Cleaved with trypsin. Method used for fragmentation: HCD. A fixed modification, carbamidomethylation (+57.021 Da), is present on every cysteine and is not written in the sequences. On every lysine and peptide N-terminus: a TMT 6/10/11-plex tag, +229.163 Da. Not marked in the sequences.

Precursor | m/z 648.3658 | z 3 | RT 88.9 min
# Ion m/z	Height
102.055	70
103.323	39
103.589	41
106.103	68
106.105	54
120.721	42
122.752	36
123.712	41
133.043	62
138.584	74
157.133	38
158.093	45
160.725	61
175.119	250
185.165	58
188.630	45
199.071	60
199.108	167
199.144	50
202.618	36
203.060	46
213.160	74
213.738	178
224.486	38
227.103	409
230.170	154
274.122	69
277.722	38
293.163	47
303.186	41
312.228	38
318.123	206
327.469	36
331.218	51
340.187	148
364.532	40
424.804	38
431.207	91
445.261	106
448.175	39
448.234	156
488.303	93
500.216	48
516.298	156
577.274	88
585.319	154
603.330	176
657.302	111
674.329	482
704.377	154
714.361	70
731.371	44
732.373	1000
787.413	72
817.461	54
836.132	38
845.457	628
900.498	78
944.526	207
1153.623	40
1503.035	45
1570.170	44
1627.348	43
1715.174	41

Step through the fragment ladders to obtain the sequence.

Since the precursor at m/z 648.3658 has charge 3+, its neutral mass is 1942.076 Da.

The y ladder begins at 19.018 (water plus a proton) and is read from the C-terminus:
y1 175.119: +156.101 = R
y3 448.234: +273.115 = possibly C(+57.02) + L/I, or S + W (order not shown)
y4 577.274: +129.040 = E
y5 674.329: +97.055 = P
y6 787.413: +113.084 = L/I
y7 900.498: +113.085 = L/I
What is left from the last y ion to MH+: 1042.58 = residues not identified by this step

From a start of one proton (1.007), the b ions read from the N-terminal end:
b1 331.218: +330.211 = T with the terminal +229.16
b2 445.261: +114.043 = N
b3 516.298: +71.037 = A
b4 603.330: +87.032 = S
b5 732.373: +129.043 = E
b6 845.457: +113.084 = L/I
b7 944.526: +99.069 = V

Across the two ladders, b 944.526 to the complement of y 900.498: 99.07 = V

That gives TNASELVVLLPE<273.115>R; these steps do not settle the rest. L is written for L/I.

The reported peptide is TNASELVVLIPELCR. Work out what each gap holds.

LC[+57.0215] weighs 273.115, for the gap of 273.115.
Whole peptide: calculated 1942.076 Da, measured 1942.076.

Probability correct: 0.99
Annotation: y(1) 175.12 | y(3) 448.23 | y(4) 577.27 | y(5) 674.33 | y(6) 787.41 | y(7) 900.50 | b(1) 331.22 | b(2) 445.26 | b(3) 516.30 | b(4) 603.33 | b(5) 732.37 | b(6) 845.46 | b(7) 944.53 | y(1)-NH3 158.09 | y(2)-NH3 318.12 | y(3)-NH3 431.21 | y(5)-NH3 657.30 | b(4)-H2O 585.32 | b(5)-H2O 714.36 | a(3) 488.30 | a(5) 704.38 | a(6) 817.46 | internal-LV-CO 185.17 | internal-PE-CO 199.11 | internal-VV 199.14 | internal-LV 213.16 | internal-PE 227.10 | internal-LC 274.12 | internal-LVV 312.23 | internal-IPE 340.19 | internal-PELC 500.22 | Imm-E 102.06 | Imm-C(cam) 133.04 | tag ion 230.17